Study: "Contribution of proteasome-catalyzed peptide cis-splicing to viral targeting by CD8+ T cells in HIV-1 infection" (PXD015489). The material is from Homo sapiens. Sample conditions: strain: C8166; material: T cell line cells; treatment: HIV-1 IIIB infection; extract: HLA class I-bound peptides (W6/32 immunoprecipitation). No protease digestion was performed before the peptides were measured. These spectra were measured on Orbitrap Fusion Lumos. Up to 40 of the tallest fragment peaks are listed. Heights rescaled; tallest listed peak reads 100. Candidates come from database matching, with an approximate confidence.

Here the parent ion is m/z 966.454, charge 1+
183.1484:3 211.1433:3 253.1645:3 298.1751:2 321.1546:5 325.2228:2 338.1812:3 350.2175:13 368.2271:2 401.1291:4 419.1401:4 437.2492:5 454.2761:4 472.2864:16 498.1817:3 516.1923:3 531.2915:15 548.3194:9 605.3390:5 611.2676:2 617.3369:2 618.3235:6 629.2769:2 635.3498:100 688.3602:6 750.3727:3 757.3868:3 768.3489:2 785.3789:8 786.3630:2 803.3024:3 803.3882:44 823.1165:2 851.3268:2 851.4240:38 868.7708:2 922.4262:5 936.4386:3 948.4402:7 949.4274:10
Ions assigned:
- 338.1812: y2 +YR
- 548.3194: y4 +PI
- 635.3498: y5 +S
- 750.3727: y6 +D
- 851.4240: y7 +T
- 419.1401: b4
- 516.1923: b5 +P
- 629.2769: b6 +I
- 531.2915: y4-NH3
- 617.3369: y5-H2O
- 618.3235: y5-NH3
- 401.1291: b4-H2O
- 498.1817: b5-H2O
- 611.2676: b6-H2O
- 948.4402: prec-H2O
- 949.4274: prec-NH3
- 183.1484: PI-CO internal
- 211.1433: PI internal
- 298.1751: SPI internal
Peptide: DTDSPIYR, 0.55; DTDPSIYR, 0.15
Measured neutral mass: 965.447 Da